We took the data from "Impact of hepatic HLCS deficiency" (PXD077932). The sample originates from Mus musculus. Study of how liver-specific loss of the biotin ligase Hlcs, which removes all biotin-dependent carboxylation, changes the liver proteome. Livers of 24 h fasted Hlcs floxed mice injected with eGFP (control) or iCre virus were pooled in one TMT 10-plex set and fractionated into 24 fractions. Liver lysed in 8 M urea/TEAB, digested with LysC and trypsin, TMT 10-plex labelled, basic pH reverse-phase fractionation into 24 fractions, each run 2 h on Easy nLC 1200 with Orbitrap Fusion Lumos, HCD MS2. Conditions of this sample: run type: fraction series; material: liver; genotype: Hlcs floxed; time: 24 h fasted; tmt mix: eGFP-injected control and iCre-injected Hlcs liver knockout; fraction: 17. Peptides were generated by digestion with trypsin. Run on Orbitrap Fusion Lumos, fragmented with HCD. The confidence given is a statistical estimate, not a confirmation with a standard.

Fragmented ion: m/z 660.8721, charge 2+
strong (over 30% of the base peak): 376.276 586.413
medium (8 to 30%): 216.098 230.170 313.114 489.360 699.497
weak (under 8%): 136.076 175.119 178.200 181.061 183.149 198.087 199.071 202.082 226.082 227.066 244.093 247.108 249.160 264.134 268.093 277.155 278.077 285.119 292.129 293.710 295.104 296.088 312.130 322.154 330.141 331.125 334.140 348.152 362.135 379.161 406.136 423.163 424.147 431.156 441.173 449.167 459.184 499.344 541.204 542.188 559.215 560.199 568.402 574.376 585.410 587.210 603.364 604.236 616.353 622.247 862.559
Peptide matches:
- ENSQYLPIK[+229.1629] - 0.99
Modified residues: a TMT 6/10/11-plex tag on K9
Calculated monoisotopic mass: 1319.7288 Da
Error: +0.6 ppm
Share of listed intensity explained: 80%
Bond coverage: 7 of 8
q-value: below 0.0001
Protein: Complement C5 (C5, P06684)
Protein positions: 1124-1132
Organism: Mus musculus
Precursor neutral mass: 1319.730 Da
Stretches of unproven order: E1-N2
Identified fragments: 586.413 (y3); 376.276 (y1); 699.497 (y4); 313.114 (b3-H2O); 216.098 (a2); 230.170 (cleaved tag); 489.360 (y2); 226.082 (b2-H2O); 862.559 (y5); 330.141 (int NSQ); 312.130 (int NSQ-H2O); 441.173 (b4-H2O); 244.093 (b2); 604.236 (b5-H2O); 136.076 (Imm-Y); 379.161 (int SQY); 331.125 (b3); 249.160 (int YL-CO); 568.402 (y3-H2O); 292.129 (int QY); 622.247 (b5); 459.184 (b4); 277.155 (int YL); 202.082 (int NS); 264.134 (int QY-CO); 227.066 (b2-NH3)